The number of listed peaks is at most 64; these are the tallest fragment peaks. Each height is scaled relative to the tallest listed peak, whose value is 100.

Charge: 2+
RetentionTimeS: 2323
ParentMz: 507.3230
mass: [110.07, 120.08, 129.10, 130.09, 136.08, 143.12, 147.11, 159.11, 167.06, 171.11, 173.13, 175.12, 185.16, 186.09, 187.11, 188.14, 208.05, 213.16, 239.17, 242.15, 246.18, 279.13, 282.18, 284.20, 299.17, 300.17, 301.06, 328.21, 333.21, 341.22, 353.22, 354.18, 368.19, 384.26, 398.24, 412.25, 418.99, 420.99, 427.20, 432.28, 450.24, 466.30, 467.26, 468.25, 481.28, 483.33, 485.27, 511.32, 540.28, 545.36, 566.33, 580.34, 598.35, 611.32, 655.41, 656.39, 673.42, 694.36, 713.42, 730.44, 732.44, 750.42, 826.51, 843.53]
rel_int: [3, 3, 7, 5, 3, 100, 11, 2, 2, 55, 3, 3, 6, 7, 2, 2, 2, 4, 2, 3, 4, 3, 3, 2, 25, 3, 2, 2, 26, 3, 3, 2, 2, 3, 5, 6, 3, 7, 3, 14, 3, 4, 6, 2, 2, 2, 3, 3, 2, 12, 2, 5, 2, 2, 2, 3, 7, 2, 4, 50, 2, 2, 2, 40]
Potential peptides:
1) AVLGQLVSVK, probability 0.99
PTMs: none | Explained intensity: 80% | Bond coverage: 8 of 9 | Precursor neutral mass: 1012.631 Da | Residues whose order the peaks leave open: A1-V2
Fragment ions:
  129.10 y1-H2O
  130.09 y1-NH3
  143.12 a2
  147.11 y1
  159.11 internal-VS-CO
  171.11 b2
  185.16 internal-VL-CO
  186.09 internal-GQ
  187.11 internal-VS
  213.16 internal-VL
  242.15 internal-QL
  246.18 y2
  284.20 b3
  299.17 internal-LGQ
  328.21 y6-H2O^2
  333.21 y3
  341.22 b4
  398.24 internal-VLGQ
  412.25 internal-LGQL
  432.28 y4
  545.36 y5
  655.41 y6-H2O
  656.39 y6-NH3
  673.42 y6
  713.42 y7-NH3
  730.44 y7
  826.51 y8-NH3
  843.53 y8

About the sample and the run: The proteins were cleaved with trypsin. The measurements used Q Exactive as the mass spectrometer and HCD for fragmentation.